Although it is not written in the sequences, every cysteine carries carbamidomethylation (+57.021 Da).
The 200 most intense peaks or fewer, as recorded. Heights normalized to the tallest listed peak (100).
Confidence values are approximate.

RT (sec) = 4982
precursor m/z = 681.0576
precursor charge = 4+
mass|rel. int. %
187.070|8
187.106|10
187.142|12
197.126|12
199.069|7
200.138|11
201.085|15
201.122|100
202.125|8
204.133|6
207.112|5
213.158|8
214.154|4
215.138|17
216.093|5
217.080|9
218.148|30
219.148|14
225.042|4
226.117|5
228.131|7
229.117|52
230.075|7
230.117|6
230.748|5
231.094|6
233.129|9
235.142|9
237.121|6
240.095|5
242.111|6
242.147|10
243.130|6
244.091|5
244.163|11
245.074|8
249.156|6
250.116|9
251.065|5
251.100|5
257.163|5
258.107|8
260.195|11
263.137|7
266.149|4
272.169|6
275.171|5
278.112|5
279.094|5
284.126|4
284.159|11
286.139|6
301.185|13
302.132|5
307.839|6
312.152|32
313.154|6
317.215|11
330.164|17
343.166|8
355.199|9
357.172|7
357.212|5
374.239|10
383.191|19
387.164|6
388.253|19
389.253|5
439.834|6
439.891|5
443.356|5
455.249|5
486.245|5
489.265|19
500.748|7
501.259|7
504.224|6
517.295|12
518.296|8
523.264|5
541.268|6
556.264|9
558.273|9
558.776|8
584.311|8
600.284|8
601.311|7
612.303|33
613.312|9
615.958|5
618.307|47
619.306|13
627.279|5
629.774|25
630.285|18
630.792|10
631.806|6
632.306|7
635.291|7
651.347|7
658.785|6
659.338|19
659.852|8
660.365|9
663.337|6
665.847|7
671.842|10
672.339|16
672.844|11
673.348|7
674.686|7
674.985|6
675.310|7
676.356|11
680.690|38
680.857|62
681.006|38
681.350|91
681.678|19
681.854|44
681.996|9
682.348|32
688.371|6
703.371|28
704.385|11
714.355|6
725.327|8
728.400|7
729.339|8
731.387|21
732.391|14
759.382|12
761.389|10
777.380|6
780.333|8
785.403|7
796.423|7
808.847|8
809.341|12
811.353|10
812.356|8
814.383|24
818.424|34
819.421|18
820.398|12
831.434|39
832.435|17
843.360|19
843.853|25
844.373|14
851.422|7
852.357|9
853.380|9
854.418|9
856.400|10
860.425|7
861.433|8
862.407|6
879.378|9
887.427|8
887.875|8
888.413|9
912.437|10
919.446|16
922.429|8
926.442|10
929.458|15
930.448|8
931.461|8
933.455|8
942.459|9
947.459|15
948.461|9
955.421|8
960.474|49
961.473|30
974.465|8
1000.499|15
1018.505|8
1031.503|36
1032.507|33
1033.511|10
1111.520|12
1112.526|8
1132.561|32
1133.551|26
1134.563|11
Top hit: RGEPTAFQSHM[+15.9949]WDGSAETLDDNIK
Match confidence: confident
PTMs: oxidation on M11 | Formula: C115H173N33O42S | Precursor error: -4.5 ppm | Intensity explained: 21% | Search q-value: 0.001 | Precursor neutral mass: 2720.201 Da | Order not shown by the fragments: R1-E3, P4-T5, W12-D13, T18-D20, I23-K24
Labelled peaks: 818.424 -> y7 | 612.303 -> b6 | 312.152 -> internal-TLD-18 | 843.853 -> b15-17(2+) | 629.774 -> b11(2+) | 843.360 -> b15-18(2+) | 489.265 -> y4 | 819.421 -> y7+i | 630.285 -> y12-18(2+) | 330.164 -> internal-TLD | 947.459 -> y8 | 929.458 -> y8-18 | 1000.499 -> y9-18 | 1111.520 -> b10 | 759.382 -> b7 | 260.195 -> y2 | 374.239 -> y3 | 630.792 -> y12-18(2+)+i | 879.378 -> b16-17(2+) | 556.264 -> b10(2+) | 852.357 -> b15(2+) | 948.461 -> y8+i | 613.312 -> b6+i | 780.333 -> b13(2+) | 808.847 -> b14(2+) | 343.166 -> b3 | 584.311 -> a6 | 1112.526 -> b10+i | 887.427 -> b8 | 974.465 -> b9 | 887.875 -> b16(2+) | 1018.505 -> y9 | 930.448 -> y8-17 | 500.748 -> y9-18(2+) | 313.154 -> internal-TLD-18+i | 541.268 -> b5 | 523.264 -> b5-18 | 357.212 -> y3-17 | 302.132 -> internal-AET

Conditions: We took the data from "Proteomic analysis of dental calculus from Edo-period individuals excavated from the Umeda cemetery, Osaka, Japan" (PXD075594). Experimental condition: organism: Homo sapiens; material: dental calculus (archaeological). Digestion was done with trypsin. Run on Q Exactive Plus, fragmented with HCD.